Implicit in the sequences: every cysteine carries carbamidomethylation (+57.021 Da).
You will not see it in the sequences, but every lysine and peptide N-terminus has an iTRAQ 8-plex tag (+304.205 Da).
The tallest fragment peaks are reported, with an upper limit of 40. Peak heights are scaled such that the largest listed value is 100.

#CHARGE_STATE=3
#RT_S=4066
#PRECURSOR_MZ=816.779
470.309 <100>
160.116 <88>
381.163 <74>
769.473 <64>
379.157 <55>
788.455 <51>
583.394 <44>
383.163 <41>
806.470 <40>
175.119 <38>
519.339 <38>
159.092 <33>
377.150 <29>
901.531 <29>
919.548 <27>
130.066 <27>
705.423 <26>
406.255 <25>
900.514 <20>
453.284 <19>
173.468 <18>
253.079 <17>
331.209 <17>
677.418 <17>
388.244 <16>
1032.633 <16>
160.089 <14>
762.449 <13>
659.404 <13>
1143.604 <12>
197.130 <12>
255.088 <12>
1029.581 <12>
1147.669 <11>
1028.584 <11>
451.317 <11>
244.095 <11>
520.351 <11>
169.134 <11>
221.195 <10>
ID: TLWTILDGTDQMWLPVVR
Confidence: 0.99
Calculated mass: 2447.3190 Da; Share of listed intensity explained: 59%; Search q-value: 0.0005; Observed mass: 2447.315 Da
Annotated peaks:
- y4, 470.309
- y6, 769.473
- b4-H2O, 788.455
- y5, 583.394
- b4, 806.470
- y1, 175.119
- b2, 519.339
- imm. W, 159.092
- b5-H2O, 901.531
- b5, 919.548
- b3, 705.423
- b1, 406.255
- y7, 900.514
- y4-NH3, 453.284
- a3, 677.418
- b6, 1032.633
- y9, 1143.604
- internal PV, 197.130
- y8 iso1, 1029.581
- b7, 1147.669
- y8, 1028.584
- internal DQ, 244.095
- internal PV-CO, 169.134

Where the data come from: Biological source: Sus scrofa domesticus. Proteolysis: trypsin. Fragmentation by HCD; spectra measured on Orbitrap Fusion.